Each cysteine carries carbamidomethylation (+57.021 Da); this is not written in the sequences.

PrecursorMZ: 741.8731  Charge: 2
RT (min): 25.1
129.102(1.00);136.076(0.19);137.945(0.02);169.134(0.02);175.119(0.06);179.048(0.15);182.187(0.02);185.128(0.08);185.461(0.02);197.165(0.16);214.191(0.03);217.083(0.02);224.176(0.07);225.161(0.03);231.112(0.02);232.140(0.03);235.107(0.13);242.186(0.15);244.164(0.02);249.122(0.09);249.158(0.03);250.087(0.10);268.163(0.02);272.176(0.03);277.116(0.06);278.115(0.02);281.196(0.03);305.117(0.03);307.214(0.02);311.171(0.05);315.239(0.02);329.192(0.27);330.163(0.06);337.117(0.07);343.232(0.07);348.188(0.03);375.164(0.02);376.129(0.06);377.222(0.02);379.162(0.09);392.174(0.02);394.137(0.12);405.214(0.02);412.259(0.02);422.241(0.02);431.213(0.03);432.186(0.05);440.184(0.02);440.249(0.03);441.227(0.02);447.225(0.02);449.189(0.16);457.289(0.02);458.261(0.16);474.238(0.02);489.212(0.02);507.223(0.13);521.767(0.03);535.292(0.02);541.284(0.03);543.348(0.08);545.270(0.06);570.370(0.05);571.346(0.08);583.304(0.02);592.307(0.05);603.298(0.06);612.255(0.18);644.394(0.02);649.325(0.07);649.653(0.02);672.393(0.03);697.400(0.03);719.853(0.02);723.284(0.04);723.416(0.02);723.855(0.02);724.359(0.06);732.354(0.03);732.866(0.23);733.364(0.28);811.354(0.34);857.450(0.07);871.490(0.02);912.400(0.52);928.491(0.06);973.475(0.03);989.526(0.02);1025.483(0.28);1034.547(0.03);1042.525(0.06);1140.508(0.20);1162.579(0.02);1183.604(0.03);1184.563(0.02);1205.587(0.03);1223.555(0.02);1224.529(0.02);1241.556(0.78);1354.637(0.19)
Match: KITDLTAQYGCGR
Chance of being right: 0.99
Monoisotopic mass: 1481.7297 Da; Mass error: +1.3 ppm; Bonds covered: 11 of 12; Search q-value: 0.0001; Precursor neutral mass: 1481.732 Da; Residues the ladder does not order: A7-Q8
What each peak is: 175.119 y1, 232.140 y2, 392.174 y3, 449.189 y4, 612.255 y5, 811.354 y7, 912.400 y8, 1025.483 y9, 1140.508 y10, 1241.556 y11, 1354.637 y12, 242.186 b2, 343.232 b3, 458.261 b4, 571.346 b5, 672.393 b6, 871.490 b8, 1034.547 b9, 723.284 y6-17, 1223.555 y11-18, 1224.529 y11-17, 224.176 b2-18, 225.161 b2-17, 440.249 b4-18, 214.191 a2, 315.239 a3, 543.348 a5, 644.394 a6, 732.866 parent-18^2, 733.364 parent-17^2, 217.083 TD internal, 431.213 TDLT internal, 136.076 immonium Y

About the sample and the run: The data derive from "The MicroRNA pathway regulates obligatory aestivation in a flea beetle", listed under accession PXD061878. The sample comes from Psylliodes chrysocephalus. Conditions of this sample: material: whole body, adult females (pool of 4). The enzyme used for digestion was trypsin. MS instrument: Q Exactive | fragmentation: HCD.